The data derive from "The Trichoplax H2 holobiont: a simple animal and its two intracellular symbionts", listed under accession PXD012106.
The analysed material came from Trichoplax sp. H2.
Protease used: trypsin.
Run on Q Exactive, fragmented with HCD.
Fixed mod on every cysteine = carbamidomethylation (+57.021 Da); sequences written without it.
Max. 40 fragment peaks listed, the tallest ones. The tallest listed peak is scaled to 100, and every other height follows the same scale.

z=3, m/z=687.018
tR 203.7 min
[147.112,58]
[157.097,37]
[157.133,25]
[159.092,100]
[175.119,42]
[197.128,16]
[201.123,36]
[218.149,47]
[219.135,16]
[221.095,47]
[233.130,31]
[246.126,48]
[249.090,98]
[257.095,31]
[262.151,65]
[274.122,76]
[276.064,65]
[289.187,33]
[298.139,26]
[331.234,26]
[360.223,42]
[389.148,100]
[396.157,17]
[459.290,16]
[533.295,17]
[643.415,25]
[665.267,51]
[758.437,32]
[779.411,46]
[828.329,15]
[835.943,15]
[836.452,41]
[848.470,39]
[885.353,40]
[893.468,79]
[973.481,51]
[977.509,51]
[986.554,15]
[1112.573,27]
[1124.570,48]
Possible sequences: {"ICDIAEGDKADIDLAVAAAK": 0.99}
Mods: only the fixed ones
Molecular formula: C87H147N23O32S
Calculated monoisotopic mass: 2058.0303 Da
Matched intensity: 46%
Bond coverage: 12 of 19
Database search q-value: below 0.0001
Protein match: Aldehyde dehydrogenase domain-containing protein (TRIADDRAFT_37388, B3RSM9)
Stretches of unproven order: A5-A10, D11-I12, L14-A15
Annotated peaks:
  147.112 y1
  218.149 y2
  289.187 y3
  360.223 y4
  459.290 y5
  643.415 y7
  758.437 y8
  986.554 y10
  779.411 y16²⁺
  835.943 y17²⁺
  893.468 y18²⁺
  973.481 y19²⁺
  274.122 b2
  389.148 b3
  201.123 y2-NH3
  246.126 a2
  276.064 int CD